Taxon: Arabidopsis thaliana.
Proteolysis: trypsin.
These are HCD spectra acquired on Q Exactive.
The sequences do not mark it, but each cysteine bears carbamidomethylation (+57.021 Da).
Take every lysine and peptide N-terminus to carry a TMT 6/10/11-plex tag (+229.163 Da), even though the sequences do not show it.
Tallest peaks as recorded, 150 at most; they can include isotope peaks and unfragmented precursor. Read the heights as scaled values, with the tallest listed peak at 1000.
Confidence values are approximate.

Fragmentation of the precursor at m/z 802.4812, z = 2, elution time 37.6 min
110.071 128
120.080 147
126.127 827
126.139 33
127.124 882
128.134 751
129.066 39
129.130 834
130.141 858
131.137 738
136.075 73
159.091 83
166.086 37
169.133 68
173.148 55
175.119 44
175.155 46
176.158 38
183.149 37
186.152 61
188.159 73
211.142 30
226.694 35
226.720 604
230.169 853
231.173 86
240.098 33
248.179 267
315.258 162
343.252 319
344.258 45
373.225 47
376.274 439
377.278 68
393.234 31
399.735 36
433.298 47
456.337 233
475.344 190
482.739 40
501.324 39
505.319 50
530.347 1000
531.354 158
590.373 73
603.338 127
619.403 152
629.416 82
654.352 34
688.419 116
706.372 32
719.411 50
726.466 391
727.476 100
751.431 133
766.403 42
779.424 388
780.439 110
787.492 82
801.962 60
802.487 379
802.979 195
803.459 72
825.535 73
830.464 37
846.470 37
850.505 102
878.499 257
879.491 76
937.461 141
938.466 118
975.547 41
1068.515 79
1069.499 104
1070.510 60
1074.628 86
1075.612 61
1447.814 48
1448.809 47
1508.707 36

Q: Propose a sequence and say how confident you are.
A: LLYCVPVPGK
Confidence in the match: 0.99

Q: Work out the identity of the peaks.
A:
126.127	reporter ion
127.124	reporter ion
128.134	reporter ion
129.130	reporter ion
130.141	reporter ion
131.137	reporter ion
136.075	immonium Y
230.169	intact tag
231.173	intact tag isotope
315.258	a(1)
343.252	b(1)
344.258	b(1) isotope
376.274	y(1)
377.278	y(1) isotope
433.298	y(2)
456.337	b(2)
530.347	y(3)
531.354	y(3) isotope
619.403	b(3)
629.416	y(4)
726.466	y(5)
727.476	y(5) isotope
751.431	a(4)
779.424	b(4)
780.439	b(4) isotope
802.487	parent 2+
802.979	parent 2+ isotope
825.535	y(6)
850.505	a(5)
878.499	b(5)
879.491	b(5) isotope
975.547	b(6)
1074.628	b(7)

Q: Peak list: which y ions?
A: y1, y2, y3, y4, y5 and y6.

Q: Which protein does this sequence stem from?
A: Mini-chromosome maintenance complex-binding protein (ETG1, Q501D5), residues 125 to 134; it is shared, with other genes numbering 1.

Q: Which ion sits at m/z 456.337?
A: The ion at m/z 456.337 is b(2), corresponding to the first 2 residues (LL), charge 1+.